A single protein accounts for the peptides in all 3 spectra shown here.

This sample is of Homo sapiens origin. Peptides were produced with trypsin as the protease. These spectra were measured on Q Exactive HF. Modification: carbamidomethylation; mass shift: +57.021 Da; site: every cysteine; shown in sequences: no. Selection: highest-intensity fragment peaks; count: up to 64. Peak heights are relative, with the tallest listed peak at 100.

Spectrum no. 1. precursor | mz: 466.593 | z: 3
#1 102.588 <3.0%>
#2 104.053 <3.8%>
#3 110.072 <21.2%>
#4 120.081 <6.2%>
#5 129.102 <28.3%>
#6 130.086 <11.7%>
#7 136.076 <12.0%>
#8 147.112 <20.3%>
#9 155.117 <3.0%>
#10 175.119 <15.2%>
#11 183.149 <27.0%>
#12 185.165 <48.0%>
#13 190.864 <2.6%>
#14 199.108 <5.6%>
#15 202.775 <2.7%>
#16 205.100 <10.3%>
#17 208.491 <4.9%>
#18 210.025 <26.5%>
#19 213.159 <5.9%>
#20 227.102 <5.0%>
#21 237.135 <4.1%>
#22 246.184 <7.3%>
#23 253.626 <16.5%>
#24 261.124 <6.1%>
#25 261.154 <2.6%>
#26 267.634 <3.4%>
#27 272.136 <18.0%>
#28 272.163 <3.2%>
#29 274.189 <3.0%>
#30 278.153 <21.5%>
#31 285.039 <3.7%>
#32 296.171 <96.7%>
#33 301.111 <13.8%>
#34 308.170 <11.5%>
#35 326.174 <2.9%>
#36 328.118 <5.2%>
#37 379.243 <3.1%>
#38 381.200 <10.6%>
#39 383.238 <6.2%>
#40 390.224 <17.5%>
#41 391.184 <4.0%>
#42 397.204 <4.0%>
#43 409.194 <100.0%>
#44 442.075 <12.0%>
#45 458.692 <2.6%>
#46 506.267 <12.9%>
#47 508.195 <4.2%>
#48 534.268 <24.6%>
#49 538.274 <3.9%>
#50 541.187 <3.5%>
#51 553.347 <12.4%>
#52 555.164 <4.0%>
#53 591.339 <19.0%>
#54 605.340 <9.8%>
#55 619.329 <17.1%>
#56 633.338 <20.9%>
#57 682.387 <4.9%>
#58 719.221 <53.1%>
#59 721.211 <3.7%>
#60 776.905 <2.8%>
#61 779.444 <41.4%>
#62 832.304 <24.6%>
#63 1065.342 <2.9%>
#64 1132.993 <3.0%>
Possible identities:
1. RDHPLPEVAHVK: almost certain, 99%
Assigned peaks: 110.07 (Imm-H), 129.10 (y1-H2O), 130.09 (y1-NH3), 147.11 (y1), 205.10 (b3++), 246.18 (y2), 253.63 (b4++), 272.14 (b2), 308.17 (internal VAH), 381.20 (a3), 383.24 (y3), 390.22 (y7++), 391.18 (b3-H2O), 409.19 (b3), 534.27 (internal PEVAH), 553.35 (y5), 591.34 (a5), 619.33 (b5), 633.34 (internal PEVAHV), 682.39 (y6), 779.44 (y7)

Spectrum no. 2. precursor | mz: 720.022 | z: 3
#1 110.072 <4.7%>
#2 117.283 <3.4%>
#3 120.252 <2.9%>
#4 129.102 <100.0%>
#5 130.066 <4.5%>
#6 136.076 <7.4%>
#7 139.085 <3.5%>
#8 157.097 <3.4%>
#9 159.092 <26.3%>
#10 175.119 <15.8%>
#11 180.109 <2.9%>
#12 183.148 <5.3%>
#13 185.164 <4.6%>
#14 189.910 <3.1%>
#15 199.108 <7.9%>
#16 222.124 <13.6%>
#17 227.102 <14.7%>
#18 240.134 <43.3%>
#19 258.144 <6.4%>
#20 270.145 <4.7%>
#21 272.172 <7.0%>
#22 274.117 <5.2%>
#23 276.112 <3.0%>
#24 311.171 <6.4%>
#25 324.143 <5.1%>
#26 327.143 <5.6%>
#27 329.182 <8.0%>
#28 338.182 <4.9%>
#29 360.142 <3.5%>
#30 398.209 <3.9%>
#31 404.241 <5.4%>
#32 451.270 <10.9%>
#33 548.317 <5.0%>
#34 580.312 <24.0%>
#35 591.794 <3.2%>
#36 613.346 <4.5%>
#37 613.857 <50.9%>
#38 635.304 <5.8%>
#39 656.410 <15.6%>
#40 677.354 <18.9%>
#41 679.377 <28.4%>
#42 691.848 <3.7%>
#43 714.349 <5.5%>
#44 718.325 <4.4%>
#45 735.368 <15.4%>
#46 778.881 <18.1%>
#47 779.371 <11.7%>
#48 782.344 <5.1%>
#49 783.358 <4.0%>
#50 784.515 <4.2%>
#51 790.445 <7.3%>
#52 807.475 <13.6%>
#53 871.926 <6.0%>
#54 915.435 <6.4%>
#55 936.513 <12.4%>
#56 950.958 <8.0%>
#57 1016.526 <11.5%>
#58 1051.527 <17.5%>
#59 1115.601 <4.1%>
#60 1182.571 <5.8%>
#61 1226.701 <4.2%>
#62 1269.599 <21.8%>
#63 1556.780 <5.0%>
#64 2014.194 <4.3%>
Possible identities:
1. EKASWSSLSMDEKVELYR: almost certain, 99%
Assigned peaks: 136.08 (Imm-Y), 159.09 (Imm-W), 175.12 (y1), 240.13 (b2-H2O), 258.14 (b2), 274.12 (internal SW), 311.17 (b3-H2O), 329.18 (b3), 338.18 (y2), 398.21 (b4-H2O), 404.24 (y6++), 451.27 (y3), 580.31 (y4), 591.79 (y9++), 635.30 (y10++), 679.38 (y5), 691.85 (y11++), 714.35 (prec-NH3+++), 735.37 (y12++), 778.88 (y13++), 790.45 (y6-NH3), 807.48 (y6), 871.93 (y14++), 915.44 (y15++), 936.51 (y7), 950.96 (y16++), 1051.53 (y8), 1182.57 (y9), 1269.60 (y10), 1556.78 (y13)

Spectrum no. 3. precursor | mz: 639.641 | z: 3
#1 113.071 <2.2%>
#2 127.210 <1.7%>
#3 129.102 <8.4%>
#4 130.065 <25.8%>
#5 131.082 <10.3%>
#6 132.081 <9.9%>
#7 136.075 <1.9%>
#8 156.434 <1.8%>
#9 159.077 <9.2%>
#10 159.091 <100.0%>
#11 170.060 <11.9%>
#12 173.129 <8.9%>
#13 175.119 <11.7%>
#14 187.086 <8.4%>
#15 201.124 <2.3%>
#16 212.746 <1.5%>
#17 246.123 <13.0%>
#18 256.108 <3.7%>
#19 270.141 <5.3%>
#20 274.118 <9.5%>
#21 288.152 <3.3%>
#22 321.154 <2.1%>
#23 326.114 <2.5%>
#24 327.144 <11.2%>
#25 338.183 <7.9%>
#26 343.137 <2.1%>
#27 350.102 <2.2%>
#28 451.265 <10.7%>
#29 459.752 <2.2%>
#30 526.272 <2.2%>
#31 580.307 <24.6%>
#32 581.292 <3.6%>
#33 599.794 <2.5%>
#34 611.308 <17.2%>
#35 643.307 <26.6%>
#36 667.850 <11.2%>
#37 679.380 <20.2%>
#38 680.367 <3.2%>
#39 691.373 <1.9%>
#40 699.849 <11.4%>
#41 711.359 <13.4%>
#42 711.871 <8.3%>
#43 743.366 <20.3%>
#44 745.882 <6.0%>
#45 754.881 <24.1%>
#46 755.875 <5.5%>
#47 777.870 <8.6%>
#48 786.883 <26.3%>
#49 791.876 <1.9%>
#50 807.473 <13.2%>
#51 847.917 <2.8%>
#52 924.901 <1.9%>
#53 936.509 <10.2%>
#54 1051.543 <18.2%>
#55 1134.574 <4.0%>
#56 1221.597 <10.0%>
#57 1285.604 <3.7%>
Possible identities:
1. ASWSSLSM[Oxidation]DEKVELYR: almost certain, 99%
Assigned peaks: 131.08 (a2), 136.08 (Imm-Y), 159.08 (b2), 159.09 (Imm-W), 173.13 (internal SL-CO), 175.12 (y1), 201.12 (internal SL), 246.12 (internal SW-CO), 256.11 (internal SW-H2O), 274.12 (internal SW), 321.15 (y2-NH3), 327.14 (b3-H2O), 338.18 (y2), 350.10 (internal SM[Oxidation]D), 451.27 (y3), 459.75 (y7-H2O++), 526.27 (y8++), 580.31 (y4), 599.79 (y9++), 611.31 (y10-CH4SO++), 643.31 (y10++), 667.85 (y11-CH4SO++), 679.38 (y5), 699.85 (y11++), 743.37 (y12++), 754.88 (y13-CH4SO++), 777.87 (y13-H2O++), 786.88 (y13++), 807.47 (y6), 936.51 (y7), 1051.54 (y8), 1134.57 (y9-CH4SO), 1285.60 (y10)

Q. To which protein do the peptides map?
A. Cytochrome c oxidase subunit 4 isoform 1, mitochondrial (COX4I1, P13073).

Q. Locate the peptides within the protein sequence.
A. RDHPLPEVAHVK (42-53), EKASWSSLSMDEKVELYR (66-83), ASWSSLSMDEKVELYR (68-83).

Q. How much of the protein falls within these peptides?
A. The sequence coverage is 30 of 169 residues, equal to 18%.